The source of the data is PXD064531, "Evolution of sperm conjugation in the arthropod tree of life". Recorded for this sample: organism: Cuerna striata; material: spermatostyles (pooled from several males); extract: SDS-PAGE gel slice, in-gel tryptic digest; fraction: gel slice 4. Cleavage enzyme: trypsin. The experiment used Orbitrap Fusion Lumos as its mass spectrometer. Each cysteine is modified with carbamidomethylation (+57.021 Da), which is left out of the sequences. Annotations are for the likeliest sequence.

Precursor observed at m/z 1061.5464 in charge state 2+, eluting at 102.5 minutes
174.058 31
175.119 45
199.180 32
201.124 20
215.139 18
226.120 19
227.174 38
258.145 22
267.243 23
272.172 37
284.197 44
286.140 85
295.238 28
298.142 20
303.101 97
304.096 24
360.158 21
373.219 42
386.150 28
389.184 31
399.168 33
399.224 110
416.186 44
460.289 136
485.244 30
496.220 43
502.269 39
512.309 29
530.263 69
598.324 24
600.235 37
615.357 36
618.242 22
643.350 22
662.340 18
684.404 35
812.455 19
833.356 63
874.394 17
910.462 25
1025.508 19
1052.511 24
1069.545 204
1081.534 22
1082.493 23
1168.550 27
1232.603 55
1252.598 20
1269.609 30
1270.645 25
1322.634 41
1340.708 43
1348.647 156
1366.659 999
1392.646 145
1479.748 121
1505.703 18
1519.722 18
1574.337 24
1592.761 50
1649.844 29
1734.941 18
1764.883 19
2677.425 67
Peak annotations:
- y1 +R, 175.119
- y4 +TAL, 460.289
- y6 +SD, 662.340
- y8 +TF, 910.462
- y10 +GN, 1081.534
- y11 +S, 1168.550
- y12 +T, 1269.609
- y13 +P, 1366.659
- y14 +I, 1479.748
- y16 +GL, 1649.844
- y17 +D, 1764.883
- b2 +IL, 227.174
- b5 +MDG, 530.263
- b6 +L, 643.350
- y12-NH3, 1252.598
- y13-H2O, 1348.647
- a2, 199.180
- a5, 502.269
- a6, 615.357
- GLI internal, 284.197
- DGL internal, 286.140
- MDG internal, 304.096
- LMD internal, 360.158
- DGLI internal, 399.224
Putative IDs:
#1 ILMDGLIPTSGNTFSDTALR (confident, 99%)
Modified residues: none
Molecular formula: C92H152N24O31S
Monoisotopic mass: 2121.0776 Da
Intensity explained: 58%
Cleavages seen: 13 of 19
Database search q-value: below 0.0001
From protein: VWFA domain-containing protein (g.37677, A0A1B6F181)
Location: 119-138
Precursor neutral mass: 2121.078 Da